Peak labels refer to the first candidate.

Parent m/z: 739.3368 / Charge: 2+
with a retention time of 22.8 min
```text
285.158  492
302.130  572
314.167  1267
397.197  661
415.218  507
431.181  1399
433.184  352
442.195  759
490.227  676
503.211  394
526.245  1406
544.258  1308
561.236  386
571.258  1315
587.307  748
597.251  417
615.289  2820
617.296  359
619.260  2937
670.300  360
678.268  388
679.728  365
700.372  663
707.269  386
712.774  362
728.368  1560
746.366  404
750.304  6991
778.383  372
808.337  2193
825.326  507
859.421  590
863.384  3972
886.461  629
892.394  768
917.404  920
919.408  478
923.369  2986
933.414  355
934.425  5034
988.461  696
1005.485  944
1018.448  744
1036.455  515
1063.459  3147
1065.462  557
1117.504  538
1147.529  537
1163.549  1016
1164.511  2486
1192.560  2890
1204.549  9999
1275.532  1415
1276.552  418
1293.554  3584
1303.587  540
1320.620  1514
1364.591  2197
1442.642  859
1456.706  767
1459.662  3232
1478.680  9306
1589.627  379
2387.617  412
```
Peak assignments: 302.130 [int AET] | 314.167 [b3] | 415.218 [b4] | 490.227 [y4] | 503.211 [int LMEE] | 526.245 [b5-H2O] | 544.258 [b5] | 615.289 [b6] | 619.260 [y5] | 728.368 [b7] | 750.304 [y6] | 859.421 [b8] | 863.384 [y7] | 917.404 [y8-NH3] | 934.425 [y8] | 988.461 [b9] | 1063.459 [y9] | 1117.504 [b10] | 1164.511 [y10] | 1275.532 [y11-H2O] | 1276.552 [y11-NH3] | 1293.554 [y11] | 1303.587 [b12] | 1364.591 [y12]
Call: IAETEALMEEEGR
Certainty: confident
Formula: C60H100N16O25S
Error: -11.9 ppm
Bonds covered: 11 of 12
Protein: Nitrite reductase [NAD(P)H] (PDIGIT_LOCUS292, A0A9W4XG32)
Residues: 63-75
Organism: Periconia digitata
Probable co-eluting peptide: DSAPALDPDEEYR, 2+, precursor 739.32. Ions: 670.300 [b7] | 808.337 [y6] | 923.369 [y7] | 1036.455 [y8]

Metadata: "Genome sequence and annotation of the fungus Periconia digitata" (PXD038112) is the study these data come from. The biological source of the sample is Periconia digitata. Recorded for this sample: strain: Y3 (CNCM I-4278); material: mycelium. Digestion of the proteins employed trypsin. Spectrometer: timsTOF Pro.